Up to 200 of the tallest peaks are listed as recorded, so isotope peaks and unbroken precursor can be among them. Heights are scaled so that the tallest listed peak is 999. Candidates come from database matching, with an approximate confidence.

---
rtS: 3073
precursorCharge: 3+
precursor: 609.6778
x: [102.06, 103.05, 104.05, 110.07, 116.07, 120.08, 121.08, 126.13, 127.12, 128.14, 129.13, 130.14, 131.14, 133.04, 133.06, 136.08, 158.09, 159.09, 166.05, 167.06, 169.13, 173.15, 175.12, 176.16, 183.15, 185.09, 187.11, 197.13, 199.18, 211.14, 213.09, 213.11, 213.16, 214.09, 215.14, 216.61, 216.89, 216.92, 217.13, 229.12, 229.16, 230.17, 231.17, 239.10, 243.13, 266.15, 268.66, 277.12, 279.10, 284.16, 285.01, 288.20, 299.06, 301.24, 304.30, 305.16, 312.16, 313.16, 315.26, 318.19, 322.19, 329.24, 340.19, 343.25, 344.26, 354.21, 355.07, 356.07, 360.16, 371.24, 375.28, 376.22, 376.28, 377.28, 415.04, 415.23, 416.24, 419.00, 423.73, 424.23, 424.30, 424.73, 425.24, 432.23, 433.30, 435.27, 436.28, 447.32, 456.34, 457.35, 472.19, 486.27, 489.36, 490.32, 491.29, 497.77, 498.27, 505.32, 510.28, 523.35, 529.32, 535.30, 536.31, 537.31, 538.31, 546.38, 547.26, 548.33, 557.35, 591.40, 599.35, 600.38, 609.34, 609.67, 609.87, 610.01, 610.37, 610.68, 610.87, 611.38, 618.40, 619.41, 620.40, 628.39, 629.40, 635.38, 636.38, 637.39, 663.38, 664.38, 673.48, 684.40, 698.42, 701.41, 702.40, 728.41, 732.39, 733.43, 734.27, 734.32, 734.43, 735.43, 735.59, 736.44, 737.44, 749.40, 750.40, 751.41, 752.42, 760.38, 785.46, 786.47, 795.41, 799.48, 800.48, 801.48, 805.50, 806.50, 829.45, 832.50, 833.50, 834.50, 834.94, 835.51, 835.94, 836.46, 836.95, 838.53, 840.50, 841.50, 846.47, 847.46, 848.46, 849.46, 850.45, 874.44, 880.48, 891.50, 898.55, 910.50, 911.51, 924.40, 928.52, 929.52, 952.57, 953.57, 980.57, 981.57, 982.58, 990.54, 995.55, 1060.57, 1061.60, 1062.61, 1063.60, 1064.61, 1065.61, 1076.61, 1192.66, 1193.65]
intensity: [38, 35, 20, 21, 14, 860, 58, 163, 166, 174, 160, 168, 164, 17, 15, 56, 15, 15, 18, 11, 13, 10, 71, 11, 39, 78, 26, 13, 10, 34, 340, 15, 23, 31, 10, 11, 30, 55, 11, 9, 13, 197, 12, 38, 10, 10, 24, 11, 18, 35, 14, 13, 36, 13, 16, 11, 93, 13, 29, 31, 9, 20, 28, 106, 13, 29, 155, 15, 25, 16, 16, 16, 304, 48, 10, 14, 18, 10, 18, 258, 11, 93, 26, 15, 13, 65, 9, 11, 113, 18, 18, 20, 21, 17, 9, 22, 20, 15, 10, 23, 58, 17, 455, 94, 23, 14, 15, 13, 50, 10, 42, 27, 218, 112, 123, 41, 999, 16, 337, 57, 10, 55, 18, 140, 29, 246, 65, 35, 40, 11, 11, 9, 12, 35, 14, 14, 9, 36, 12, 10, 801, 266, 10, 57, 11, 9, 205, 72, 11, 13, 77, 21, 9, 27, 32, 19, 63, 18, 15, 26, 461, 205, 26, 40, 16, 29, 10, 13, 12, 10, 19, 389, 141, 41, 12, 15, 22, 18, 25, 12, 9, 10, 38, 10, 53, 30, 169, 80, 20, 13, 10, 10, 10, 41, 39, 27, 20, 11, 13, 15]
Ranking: {"(tmt)-ILYDVFPDVC(cam)K(tmt)": 0.99}
Mods: a TMT 6/10/11-plex tag on the N-terminus, carbamidomethylation on C10 and a TMT 6/10/11-plex tag on K11 | Elemental formula: C80[13C]8H137N15[15N]2O22S | Precursor error: +3.4 ppm | Matched intensity: 64% | Backbone bonds with an ion: 10 of 10 | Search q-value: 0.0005 | From protein: 3-hydroxyisobutyrate dehydrogenase, mitochondrial (Hibadh, P29266) | Position in protein: 65-75 | Taxon: Rattus norvegicus
Labelled peaks:
ion	m/z
Imm-F	120.08
Imm-F M+1	121.08
reporter	126.13
reporter	127.12
reporter	128.14
reporter	129.13
reporter	130.14
reporter	131.14
Imm-C(cam)	133.04
Imm-Y	136.08
int. PD-CO	185.09
int. PD	213.09
int. PD M+1	214.09
tag ion	230.17
tag ion M+1	231.17
y2^2+	268.66
int. YD	279.10
int. PDV	312.16
int. PDV M+1	313.16
a1	315.26
y3^2+	318.19
b1	343.25
b1 M+1	344.26
int. FPD	360.16
y1	376.28
y1 M+1	377.28
y5-H2O^2+	415.23
y5^2+	424.23
y5^2+ M+1	424.73
y5^2+ M+2	425.24
b2	456.34
b2 M+1	457.35
int. PDVC(cam)	472.19
y6^2+	497.77
y6^2+ M+1	498.27
y2	536.31
y2 M+1	537.31
y2 M+2	538.31
a3	591.40
parent^3+	609.67
parent^3+ M+1	610.01
b3	619.41
y3	635.38
y3 M+1	636.38
y4-H2O	732.39
b4	734.43
b4 M+1	735.43
b4 M+2	736.44
b4 M+3	737.44
y4	750.40
y4 M+1	751.41
y4 M+2	752.42
a5	805.50
a5 M+1	806.50
y5-H2O	829.45
b5	833.50
b5 M+1	834.50
b5 M+2	835.51
y5	847.46
y5 M+1	848.46
y5 M+2	849.46
a6	952.57
a6 M+1	953.57
b6	980.57
b6 M+1	981.57
b6 M+2	982.58
b8	1192.66
b8 M+1	1193.65

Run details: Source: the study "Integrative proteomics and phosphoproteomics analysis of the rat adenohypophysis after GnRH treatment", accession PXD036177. Source organism: Rattus norvegicus. Sample details: material: adenohypophysis; multiplexed conditions: negative control and GnRH (gonadorelin) treated. Protease used: trypsin. Note that the data were acquired on Q Exactive HF with HCD fragmentation.